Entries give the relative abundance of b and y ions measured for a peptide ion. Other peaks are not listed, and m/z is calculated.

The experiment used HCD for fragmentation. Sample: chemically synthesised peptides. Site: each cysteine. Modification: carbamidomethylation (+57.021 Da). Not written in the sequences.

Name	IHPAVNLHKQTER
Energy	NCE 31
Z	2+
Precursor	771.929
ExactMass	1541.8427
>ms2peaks
175.119/2.1% [y1]
251.150/36.3% [b2]
304.162/0.7% [y2]
348.203/1.1% [b3]
405.209/1.4% [y3]
419.240/1.6% [b4]
513.278/1.4% [y8^2+]
518.309/0.8% [b5]
533.268/2.2% [y4]
562.812/4.0% [y9^2+]
598.331/2.2% [y10^2+]
632.352/2.7% [b6]
646.857/100.0% [y11^2+]
661.363/4.4% [y5]
715.387/7.5% [y12^2+]
745.436/0.8% [b7]
798.422/5.9% [y6]
911.506/2.9% [y7]
1025.549/6.7% [y8]
1124.617/4.2% [y9]
1195.654/3.9% [y10]
1292.707/62.1% [y11]
$$$$

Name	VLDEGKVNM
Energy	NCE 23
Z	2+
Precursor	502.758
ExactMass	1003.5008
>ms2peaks
150.058/5.6% [y1]
213.160/42.4% [b2]
264.101/3.4% [y2]
328.187/7.5% [b3]
363.170/0.6% [y3]
396.681/2.2% [y7^2+]
428.232/2.0% [b8^2+]
453.223/8.0% [y8^2+]
457.229/3.3% [b4]
491.265/1.0% [y4]
514.251/0.5% [b5]
548.286/10.3% [y5]
642.346/1.4% [b6]
677.329/10.4% [y6]
741.414/3.4% [b7]
792.356/100.0% [y7]
855.457/5.7% [b8]
905.440/12.3% [y8]
$$$$

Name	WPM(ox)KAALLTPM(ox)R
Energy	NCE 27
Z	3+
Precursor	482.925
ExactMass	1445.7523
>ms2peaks
175.119/7.3% [y1]
210.107/21.9% [y3^2+]
260.631/14.4% [y4^2+]
284.139/2.4% [b2]
317.173/1.6% [y5^2+]
322.154/2.5% [y2]
351.176/2.6% [b6^2+]
407.718/9.6% [b7^2+]
409.234/1.5% [y7^2+]
419.207/100.0% [y3]
444.752/1.1% [y8^2+]
464.260/6.2% [b8^2+]
508.800/3.9% [y9^2+]
514.784/3.1% [b9^2+]
520.255/84.1% [y4]
582.317/7.9% [y10^2+]
630.307/3.8% [b5]
630.844/68.7% [y11^2+]
633.339/49.9% [y5]
701.344/8.1% [b6]
746.423/11.7% [y6]
814.428/11.9% [b7]
817.460/8.4% [y7]
888.497/6.9% [y8]
927.512/3.5% [b8]
1016.592/4.2% [y9]
1028.560/1.6% [b9]
$$$$

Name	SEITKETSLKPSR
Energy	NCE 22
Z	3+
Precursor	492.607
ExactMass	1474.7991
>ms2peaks
175.119/2.1% [y1]
217.082/44.4% [b2]
244.153/3.4% [y4^2+]
300.695/3.3% [y5^2+]
330.166/9.4% [b3]
359.204/38.0% [y3]
394.735/29.4% [y7^2+]
431.214/4.7% [b4]
459.256/7.3% [y8^2+]
487.299/12.9% [y4]
523.304/18.6% [y9^2+]
559.309/5.2% [b5]
573.828/91.8% [y10^2+]
630.370/100.0% [y11^2+]
688.351/10.4% [b6]
694.891/3.4% [y12^2+]
788.462/3.4% [y7]
876.431/3.3% [b8]
917.505/2.6% [y8]
989.515/5.7% [b9]
$$$$

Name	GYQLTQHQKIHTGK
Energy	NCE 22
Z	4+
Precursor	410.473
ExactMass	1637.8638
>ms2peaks
147.113/6.5% [y1]
204.134/2.7% [y2]
221.092/35.2% [b2]
221.624/1.7% [y4^2+]
305.182/4.1% [y3]
316.851/2.8% [y8^3+]
349.151/11.2% [b3]
359.537/2.3% [y9^3+]
393.219/33.2% [y10^3+]
430.914/100.0% [y11^3+]
442.241/6.9% [y4]
473.600/65.2% [y12^3+]
474.772/19.0% [y8^2+]
498.260/19.1% [b13^3+]
538.802/7.6% [y9^2+]
555.325/4.9% [y5]
563.282/2.3% [b5]
589.325/43.0% [y10^2+]
599.322/1.9% [b10^2+]
645.867/7.9% [y11^2+]
683.420/2.7% [y6]
811.478/1.8% [y7]
$$$$

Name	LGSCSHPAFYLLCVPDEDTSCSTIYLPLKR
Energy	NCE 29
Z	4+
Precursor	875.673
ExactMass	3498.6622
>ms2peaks
171.113/1.0% [b2]
175.119/5.5% [y1]
303.214/1.6% [y2]
416.298/0.9% [y3]
479.216/1.9% [b9^2+]
513.351/22.8% [y4]
560.748/11.5% [b10^2+]
617.290/16.9% [b11^2+]
626.435/8.4% [y5]
632.312/11.7% [y16^3+]
642.266/3.9% [b6]
665.335/2.0% [y17^3+]
669.366/1.6% [y11^2+]
673.832/4.4% [b12^2+]
719.890/2.4% [y12^2+]
753.847/2.6% [b13^2+]
777.403/2.1% [y13^2+]
789.498/14.4% [y6]
810.356/2.4% [b8]
841.925/6.3% [y14^2+]
899.438/3.9% [y15^2+]
902.582/4.1% [y7]
947.964/100.0% [y16^2+]
953.475/1.1% [y24^3+]
957.425/5.8% [b9]
997.499/10.2% [y17^2+]
1003.630/3.1% [y8]
1077.514/11.8% [y18^2+]
1090.662/3.7% [y9]
1120.488/15.8% [b10]
1134.056/2.0% [y19^2+]
1233.572/14.4% [b11]
1250.693/2.5% [y10]
1337.725/2.8% [y11]
1346.656/7.6% [b12]
1438.772/1.8% [y12]
1506.687/2.3% [b13]
1605.755/3.0% [b14]
$$$$

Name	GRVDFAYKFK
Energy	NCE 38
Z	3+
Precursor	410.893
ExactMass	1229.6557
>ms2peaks
147.113/10.8% [y1]
211.642/0.1% [y3^2+]
214.130/14.5% [b2]
214.616/1.0% [b4^2+]
288.150/0.4% [b5^2+]
293.173/2.1% [y4^2+]
294.181/28.6% [y2]
313.198/5.7% [b3]
328.692/0.3% [y5^2+]
422.276/8.1% [y3]
428.225/100.0% [b4]
542.782/0.2% [b9^2+]
575.294/17.7% [b5]
585.340/5.0% [y4]
646.331/5.1% [b6]
656.377/2.0% [y5]
809.394/0.9% [b7]
937.489/0.3% [b8]
$$$$

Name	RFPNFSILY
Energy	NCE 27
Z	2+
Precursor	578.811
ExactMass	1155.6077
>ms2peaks
182.081/23.5% [y1]
295.165/28.7% [y2]
304.177/1.1% [b2]
331.674/1.2% [b5^2+]
375.190/8.1% [b6^2+]
408.249/0.6% [y3]
431.732/2.3% [b7^2+]
488.274/3.8% [b8^2+]
515.273/2.9% [b4]
662.341/4.7% [b5]
749.373/25.2% [b6]
853.445/0.5% [y7]
862.457/100.0% [b7]
975.541/31.7% [b8]
$$$$

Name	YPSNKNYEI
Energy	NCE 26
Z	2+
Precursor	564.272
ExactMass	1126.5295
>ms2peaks
132.102/16.2% [y1]
261.123/14.5% [b2]
348.155/2.9% [b3]
434.203/6.3% [b7^2+]
434.214/6.3% [y7^2+]
462.198/2.7% [b4]
482.740/100.0% [y8^2+]
498.725/38.9% [b8^2+]
538.251/2.4% [y4]
590.293/2.2% [b5]
666.346/2.2% [y5]
704.336/7.5% [b6]
780.389/5.5% [y6]
867.400/47.9% [b7]
867.421/47.9% [y7]
964.473/21.9% [y8]
996.442/21.9% [b8]
$$$$

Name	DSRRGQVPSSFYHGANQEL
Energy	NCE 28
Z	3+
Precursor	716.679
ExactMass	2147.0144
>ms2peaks
132.102/23.1% [y1]
389.203/13.4% [y3]
400.212/20.9% [b7^2+]
503.246/11.0% [y4]
535.771/7.3% [b10^2+]
609.305/21.4% [b11^2+]
690.836/58.5% [b12^2+]
759.366/100.0% [b13^2+]
787.877/20.7% [b14^2+]
823.395/52.5% [b15^2+]
880.417/76.0% [b16^2+]
944.446/19.2% [b17^2+]
$$$$